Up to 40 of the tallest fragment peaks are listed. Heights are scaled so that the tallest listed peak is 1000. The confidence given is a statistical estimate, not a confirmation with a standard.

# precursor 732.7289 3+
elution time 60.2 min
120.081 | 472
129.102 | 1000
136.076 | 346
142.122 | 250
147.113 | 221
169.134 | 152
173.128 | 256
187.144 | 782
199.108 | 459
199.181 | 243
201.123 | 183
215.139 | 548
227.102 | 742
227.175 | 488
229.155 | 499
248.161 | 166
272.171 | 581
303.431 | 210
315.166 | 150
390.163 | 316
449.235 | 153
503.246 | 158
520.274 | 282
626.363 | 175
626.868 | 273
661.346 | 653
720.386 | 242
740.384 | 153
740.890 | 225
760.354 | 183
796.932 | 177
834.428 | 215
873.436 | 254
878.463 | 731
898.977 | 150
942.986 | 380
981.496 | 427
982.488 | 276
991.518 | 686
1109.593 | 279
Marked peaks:
ion	m/z
imm F	120.081
y1-H2O	129.102
imm Y	136.076
y1	147.113
internal-SI-CO	173.128
a2	187.144
internal-TP	199.108
internal-SI	201.123
b2	215.139
internal-PE	227.102
y2	248.161
internal-NSI	315.166
internal-PEY	390.163
y4	449.235
y5-NH3	503.246
y5	520.274
y17 3+	661.346
y7	720.386
y13 2+	740.384
y13 2+ iso1	740.890
internal-PEYLEQ	760.354
y14 2+	796.932
y8	834.428
y15 2+	878.463
y16 2+	942.986
y9	981.496
y17 2+	991.518
y10	1109.593
Top candidate: LTPEYLEQIKFNSIASNTK
Match confidence: 0.90
Intensity explained: 75%

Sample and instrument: Proteins were cut into peptides with trypsin. The data were collected using HCD fragmentation.